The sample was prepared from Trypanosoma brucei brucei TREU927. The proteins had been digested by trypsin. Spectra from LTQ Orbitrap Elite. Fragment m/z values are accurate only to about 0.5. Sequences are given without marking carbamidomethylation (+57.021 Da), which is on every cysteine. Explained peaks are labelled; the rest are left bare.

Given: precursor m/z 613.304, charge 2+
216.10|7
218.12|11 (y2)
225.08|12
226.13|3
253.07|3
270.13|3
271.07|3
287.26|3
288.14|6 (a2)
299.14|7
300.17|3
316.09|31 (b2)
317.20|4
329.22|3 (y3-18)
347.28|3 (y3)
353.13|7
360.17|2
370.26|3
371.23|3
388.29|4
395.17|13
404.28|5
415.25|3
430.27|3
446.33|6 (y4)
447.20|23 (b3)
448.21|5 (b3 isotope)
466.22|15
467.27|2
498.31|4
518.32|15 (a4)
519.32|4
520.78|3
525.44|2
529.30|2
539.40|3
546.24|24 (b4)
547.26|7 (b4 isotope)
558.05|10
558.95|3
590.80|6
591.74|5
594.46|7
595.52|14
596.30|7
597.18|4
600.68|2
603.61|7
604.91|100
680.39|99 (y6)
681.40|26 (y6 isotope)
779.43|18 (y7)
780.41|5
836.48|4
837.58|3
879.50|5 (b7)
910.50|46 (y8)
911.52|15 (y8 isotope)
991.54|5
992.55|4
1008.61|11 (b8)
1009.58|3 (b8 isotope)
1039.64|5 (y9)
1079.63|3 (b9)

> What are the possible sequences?
1) WEMVPHVEAK: almost certain

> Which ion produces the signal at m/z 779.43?
m/z 779.43 = y7; the last 7 residues (VPHVEAK), charge 1+.

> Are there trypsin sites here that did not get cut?
There are none.